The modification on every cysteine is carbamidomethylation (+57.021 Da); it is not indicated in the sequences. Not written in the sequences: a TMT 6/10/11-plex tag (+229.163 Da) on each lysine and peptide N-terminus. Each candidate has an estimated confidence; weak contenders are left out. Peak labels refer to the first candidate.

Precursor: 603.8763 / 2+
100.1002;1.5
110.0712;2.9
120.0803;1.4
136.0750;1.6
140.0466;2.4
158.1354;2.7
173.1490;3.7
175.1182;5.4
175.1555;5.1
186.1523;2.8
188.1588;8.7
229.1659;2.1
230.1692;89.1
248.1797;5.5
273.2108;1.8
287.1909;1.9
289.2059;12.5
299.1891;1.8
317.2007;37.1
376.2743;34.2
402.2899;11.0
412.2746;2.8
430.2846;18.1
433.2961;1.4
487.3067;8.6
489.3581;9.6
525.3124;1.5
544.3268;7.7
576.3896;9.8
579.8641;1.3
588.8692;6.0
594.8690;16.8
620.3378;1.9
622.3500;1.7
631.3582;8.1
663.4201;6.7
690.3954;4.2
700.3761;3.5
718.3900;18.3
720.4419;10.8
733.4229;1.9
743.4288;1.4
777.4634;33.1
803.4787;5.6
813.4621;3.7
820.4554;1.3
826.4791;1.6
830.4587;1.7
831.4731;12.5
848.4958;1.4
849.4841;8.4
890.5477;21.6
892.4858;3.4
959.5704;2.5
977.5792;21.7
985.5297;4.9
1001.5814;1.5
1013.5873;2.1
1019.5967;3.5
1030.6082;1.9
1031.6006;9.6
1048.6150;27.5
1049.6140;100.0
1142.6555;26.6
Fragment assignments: 376.2743 -> y1 +K; 489.3581 -> y2 +L; 576.3896 -> y3 +S; 663.4201 -> y4 +S; 720.4419 -> y5 +G; 777.4634 -> y6 +G; 890.5477 -> y7 +L; 317.2007 -> b1 +S; 430.2846 -> b2 +L; 487.3067 -> b3 +G; 544.3268 -> b4 +G; 631.3582 -> b5 +S; 718.3900 -> b6 +S; 831.4731 -> b7 +L; 412.2746 -> b2-H2O; 700.3761 -> b6-H2O; 813.4621 -> b7-H2O; 289.2059 -> a1; 402.2899 -> a2; 690.3954 -> a6; 803.4787 -> a7; 594.8690 -> p-H2O++; 230.1692 -> whole tag
Possible identities:
* SLGGSSLK	secure
Mods: only the fixed ones
Molecular formula: C47[13C]8H97N11[15N]2O16
Monoisotopic mass: 1205.7385 Da
Precursor error: -0.4 ppm
Bond coverage: 7 of 7
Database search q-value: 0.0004
Protein match: Alpha-mannosidase (NEMVEDRAFT_v1g244860, A7SFA1)
Protein positions: 774-781
Stretches of unproven order: none

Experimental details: This sample is of Nematostella vectensis origin. Conditions of this sample: material: decellularized mesoglea (extracellular matrix). The peptides result from digestion with trypsin. Instrument for these spectra: Q Exactive.